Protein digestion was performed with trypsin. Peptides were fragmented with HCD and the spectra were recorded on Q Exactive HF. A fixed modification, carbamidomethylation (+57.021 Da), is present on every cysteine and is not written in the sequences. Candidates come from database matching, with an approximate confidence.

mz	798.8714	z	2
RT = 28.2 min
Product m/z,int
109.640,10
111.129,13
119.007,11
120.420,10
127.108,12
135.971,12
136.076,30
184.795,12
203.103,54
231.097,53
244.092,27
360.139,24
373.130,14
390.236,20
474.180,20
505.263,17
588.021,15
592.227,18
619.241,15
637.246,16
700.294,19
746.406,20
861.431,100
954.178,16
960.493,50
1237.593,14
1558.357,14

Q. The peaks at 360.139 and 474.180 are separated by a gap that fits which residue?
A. Peak-to-peak difference 114.041; matches asparagine (N), residue mass 114.043.

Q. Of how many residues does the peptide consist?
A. 15 amino acid residues.

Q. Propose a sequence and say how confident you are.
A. TEENYVN[Deamidated]GALDGVSK, probability 99%

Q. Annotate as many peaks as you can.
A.
y9: 861.431
a2: 203.103
b2: 231.097
y10: 960.493
Y immonium: 136.076
internal EN: 244.092
b3: 360.139
b4: 474.180
y4: 390.236
y8: 746.406
y5: 505.263
b5: 637.246
b5-H2O: 619.241
y12: 1237.593

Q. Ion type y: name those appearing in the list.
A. y4, y5, y8, y9, y10 and y12.

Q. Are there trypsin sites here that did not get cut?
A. None.